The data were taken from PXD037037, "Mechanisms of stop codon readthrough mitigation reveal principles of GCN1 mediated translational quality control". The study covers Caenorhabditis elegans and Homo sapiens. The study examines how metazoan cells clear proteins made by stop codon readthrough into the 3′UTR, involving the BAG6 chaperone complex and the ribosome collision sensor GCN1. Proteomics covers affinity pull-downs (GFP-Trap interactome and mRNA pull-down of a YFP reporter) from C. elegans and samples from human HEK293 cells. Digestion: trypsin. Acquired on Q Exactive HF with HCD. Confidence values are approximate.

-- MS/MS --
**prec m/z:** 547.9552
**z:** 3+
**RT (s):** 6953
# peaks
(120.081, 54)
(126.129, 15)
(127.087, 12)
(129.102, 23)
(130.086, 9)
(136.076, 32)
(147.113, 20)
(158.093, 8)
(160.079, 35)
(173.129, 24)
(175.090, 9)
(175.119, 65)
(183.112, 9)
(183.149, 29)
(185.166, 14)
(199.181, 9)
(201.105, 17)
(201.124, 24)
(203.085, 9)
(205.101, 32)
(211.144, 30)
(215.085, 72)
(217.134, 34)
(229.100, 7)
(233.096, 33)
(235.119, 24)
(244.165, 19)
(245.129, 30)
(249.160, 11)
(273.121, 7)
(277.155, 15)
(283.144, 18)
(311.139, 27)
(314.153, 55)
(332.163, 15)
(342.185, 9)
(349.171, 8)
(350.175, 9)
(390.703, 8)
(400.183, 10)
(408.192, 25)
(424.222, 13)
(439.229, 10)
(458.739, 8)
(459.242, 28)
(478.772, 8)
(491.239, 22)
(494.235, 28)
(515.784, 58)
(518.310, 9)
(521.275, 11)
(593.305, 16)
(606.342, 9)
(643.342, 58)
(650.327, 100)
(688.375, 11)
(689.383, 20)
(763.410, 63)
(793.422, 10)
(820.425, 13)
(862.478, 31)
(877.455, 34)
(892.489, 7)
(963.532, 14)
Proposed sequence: MPFYLLPHPSTNPK (probable)
PTMs: none
Monoisotopic mass: 1640.8385 Da
Matched intensity: 19%
Bonds covered: 6 of 13
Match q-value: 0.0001
From protein: WD repeat-containing protein 48 homolog (wdr-48, Q20059)
Taxon: Caenorhabditis elegans
Precursor neutral mass: 1640.844 Da
Matched peaks: 643.342 is y6+, 120.081 is imm. F, 877.455 is y8+, 136.076 is imm. Y, 129.102 is y1-H2O+, 147.113 is y1+, 244.165 is y2+, 201.105 is a2+, 439.229 is y8++, 130.086 is y1-NH3+, 390.703 is y7++, 229.100 is b2+